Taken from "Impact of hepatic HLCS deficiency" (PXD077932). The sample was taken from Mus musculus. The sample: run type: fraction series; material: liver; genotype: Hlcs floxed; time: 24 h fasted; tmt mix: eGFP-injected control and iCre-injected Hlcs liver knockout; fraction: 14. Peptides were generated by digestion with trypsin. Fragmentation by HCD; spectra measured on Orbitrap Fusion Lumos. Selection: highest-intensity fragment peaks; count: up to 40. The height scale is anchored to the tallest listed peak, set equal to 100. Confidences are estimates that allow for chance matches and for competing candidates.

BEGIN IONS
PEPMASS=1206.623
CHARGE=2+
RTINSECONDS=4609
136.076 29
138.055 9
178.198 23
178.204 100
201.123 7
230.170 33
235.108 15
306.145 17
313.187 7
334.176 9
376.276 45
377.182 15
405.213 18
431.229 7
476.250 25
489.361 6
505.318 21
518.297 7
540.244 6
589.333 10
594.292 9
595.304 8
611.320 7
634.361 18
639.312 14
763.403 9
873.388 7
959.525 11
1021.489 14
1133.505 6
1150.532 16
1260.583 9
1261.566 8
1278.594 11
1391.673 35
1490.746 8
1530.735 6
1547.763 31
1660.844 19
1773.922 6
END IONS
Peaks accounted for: 376.28 is y1 +K[TMT6plex], 505.32 is y2 +E, 634.36 is y3 +E, 763.40 is y4 +E, 1021.49 is y6 +EE, 1150.53 is y7 +E, 1278.59 is y8 +Q, 1391.67 is y9 +L, 1490.75 is y10 +V, 1547.76 is y11 +G, 1660.84 is y12 +L, 1773.92 is y13 +I, 334.18 is b3 +AVY, 405.21 is b4 +A, 476.25 is b5 +A, 639.31 is b6 +Y, 1133.51 is y7-NH3, 1260.58 is y8-H2O, 1261.57 is y8-NH3, 1530.74 is y11-NH3, 611.32 is a6, 235.11 is internal YA, 306.15 is internal YAA, 136.08 is Y immonium, 230.17 is whole tag
Match: AVYAAYILGVLQEEEEEEK[TMT6plex]
P(correct): 99%
Chemical formula: C106[13C]4H171N22[15N]O37; Theoretical neutral mass: 2411.2311 Da; Bonds covered: 15 of 18; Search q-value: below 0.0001; Measured neutral mass: 2411.231 Da